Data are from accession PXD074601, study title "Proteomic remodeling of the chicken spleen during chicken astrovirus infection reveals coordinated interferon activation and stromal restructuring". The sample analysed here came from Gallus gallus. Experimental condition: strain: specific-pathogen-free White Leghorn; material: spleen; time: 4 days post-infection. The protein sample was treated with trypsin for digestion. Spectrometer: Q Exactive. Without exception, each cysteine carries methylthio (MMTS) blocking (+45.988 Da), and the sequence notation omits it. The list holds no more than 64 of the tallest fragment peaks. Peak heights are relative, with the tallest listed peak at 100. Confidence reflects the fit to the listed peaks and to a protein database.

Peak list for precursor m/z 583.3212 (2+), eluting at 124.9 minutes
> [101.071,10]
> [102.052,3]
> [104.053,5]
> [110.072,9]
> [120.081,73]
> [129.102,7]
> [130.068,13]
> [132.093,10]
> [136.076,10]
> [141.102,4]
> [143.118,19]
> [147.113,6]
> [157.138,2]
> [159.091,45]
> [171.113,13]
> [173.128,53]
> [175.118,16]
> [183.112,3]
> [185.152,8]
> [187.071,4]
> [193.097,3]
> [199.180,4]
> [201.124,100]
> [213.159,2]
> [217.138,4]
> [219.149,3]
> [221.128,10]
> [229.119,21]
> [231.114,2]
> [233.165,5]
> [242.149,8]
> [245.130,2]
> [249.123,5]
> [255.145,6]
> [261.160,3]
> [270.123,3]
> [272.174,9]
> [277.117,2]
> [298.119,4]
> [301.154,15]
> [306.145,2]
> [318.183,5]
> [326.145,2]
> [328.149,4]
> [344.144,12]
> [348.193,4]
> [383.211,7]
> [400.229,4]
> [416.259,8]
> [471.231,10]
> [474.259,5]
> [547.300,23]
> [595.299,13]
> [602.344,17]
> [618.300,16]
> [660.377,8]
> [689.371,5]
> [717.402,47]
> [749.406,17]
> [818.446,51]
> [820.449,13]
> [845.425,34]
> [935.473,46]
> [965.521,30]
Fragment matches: 175.118: y1, 272.174: y2, 400.229: y3, 547.300: y4, 660.377: y5, 717.402: y6, 818.446: y7, 965.521: y8, 201.124: b2, 348.193: b3, 255.145: y2-NH3, 383.211: y3-NH3, 474.259: y8-H2O(2+), 183.112: b2-H2O, 173.128: a2, 143.118: int(GI-CO), 171.113: int(GI), 221.128: int(FT-CO), 231.114: int(FT-H2O), 233.165: int(LF-CO), 249.123: int(FT), 261.160: int(LF), 306.145: int(FTG), 318.183: int(GIF), 101.071: Q immonium, 120.081: F immonium
Plausible peptides:
1. SLFTGIFQPR	99%
Calculated monoisotopic mass: 1164.6291 Da | Share of listed intensity explained: 57% | Cleavages seen: 8 of 9 | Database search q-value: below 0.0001 | Taxon: Gallus gallus | Observed mass: 1164.628 Da | Order not shown by the fragments: S1-L2